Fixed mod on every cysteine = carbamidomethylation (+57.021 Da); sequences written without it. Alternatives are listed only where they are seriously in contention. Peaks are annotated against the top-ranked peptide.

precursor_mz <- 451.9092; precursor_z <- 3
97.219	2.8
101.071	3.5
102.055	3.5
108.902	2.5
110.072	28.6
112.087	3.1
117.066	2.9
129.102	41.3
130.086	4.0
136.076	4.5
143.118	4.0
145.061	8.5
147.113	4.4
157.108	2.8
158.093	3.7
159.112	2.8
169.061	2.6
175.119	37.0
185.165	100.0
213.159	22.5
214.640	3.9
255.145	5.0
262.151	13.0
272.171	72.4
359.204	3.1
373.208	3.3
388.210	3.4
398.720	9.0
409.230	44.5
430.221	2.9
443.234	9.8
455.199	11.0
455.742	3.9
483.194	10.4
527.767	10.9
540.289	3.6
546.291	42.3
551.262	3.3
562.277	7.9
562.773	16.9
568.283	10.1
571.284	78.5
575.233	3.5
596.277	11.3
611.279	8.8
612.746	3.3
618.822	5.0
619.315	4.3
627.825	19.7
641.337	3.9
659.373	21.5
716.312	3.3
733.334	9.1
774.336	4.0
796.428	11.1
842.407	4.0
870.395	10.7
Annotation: 185.165 is a2 | 571.284 is y10^2+ | 272.171 is y2 | 409.230 is y3 | 546.291 is y4 | 175.119 is y1 | 110.072 is imm. H | 213.159 is b2 | 659.373 is y5 | 627.825 is y11^2+ | 562.773 is y10-17^2+ | 796.428 is y6 | 527.767 is y9^2+ | 398.720 is y6^2+ | 145.061 is internal SG | 562.277 is y10-18^2+ | 255.145 is y2-17 | 618.822 is y11-18^2+ | 619.315 is y11-17^2+ | 455.742 is y7^2+ | 158.093 is y1-17 | 388.210 is internal HLH | 112.087 is imm. R-17 | 117.066 is internal SG-28 | 157.108 is y1-18
Proposed sequence: VLSGSNHLHHPR [almost certain, 99%]
Modifications: none | Molecular formula: C58H92N22O16 | Bonds covered: 10 of 11 | Protein match: Decarboxylase, group II (MXAN_6783, Q1CXH3) | Taxon: Myxococcus xanthus | Precursor neutral mass: 1352.706 Da | Residues the ladder does not order: G4-S5

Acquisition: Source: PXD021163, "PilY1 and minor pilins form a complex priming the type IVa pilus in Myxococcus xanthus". The analysed material came from Myxococcus xanthus DK 1622. Proteins were digested with trypsin. The instrument was Q Exactive.